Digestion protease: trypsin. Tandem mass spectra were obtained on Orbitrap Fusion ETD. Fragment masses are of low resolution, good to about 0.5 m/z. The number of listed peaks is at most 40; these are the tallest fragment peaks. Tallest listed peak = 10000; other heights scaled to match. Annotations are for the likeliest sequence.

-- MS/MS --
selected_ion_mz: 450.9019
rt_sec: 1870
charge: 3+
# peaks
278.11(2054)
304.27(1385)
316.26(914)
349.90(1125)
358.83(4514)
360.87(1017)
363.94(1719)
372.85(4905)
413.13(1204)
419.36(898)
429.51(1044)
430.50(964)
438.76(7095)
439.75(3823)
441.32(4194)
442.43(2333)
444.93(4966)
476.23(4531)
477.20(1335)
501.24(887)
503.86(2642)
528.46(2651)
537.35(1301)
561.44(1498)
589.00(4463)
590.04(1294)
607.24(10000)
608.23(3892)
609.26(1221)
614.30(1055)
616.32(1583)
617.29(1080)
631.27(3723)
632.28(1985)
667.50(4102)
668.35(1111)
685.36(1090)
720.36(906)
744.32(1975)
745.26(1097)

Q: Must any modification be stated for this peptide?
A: Modifications to report: none.

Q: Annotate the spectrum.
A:
- 476.23: y4+
- 607.24: y5+ +M
- 720.36: y6+ +L
- 360.87: y6++
- 589.00: y10++
- 631.27: b6+
- 316.26: b6++
- 744.32: b7+ +L
- 372.85: b7++
- 537.35: b10-H2O++
- 304.27: y5++ or b3+
- 444.93: precursor-H2O+++
- 477.20: y4+ isotope
- 608.23: y5+ isotope
- 745.26: b7+ isotope

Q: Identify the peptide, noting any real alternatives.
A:
1) SSEKQALMSELK (99%)

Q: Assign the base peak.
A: m/z 607.24: y5+, the last 5 residues (MSELK), charge 1+.

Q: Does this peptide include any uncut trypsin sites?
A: 1, C-terminal to K4.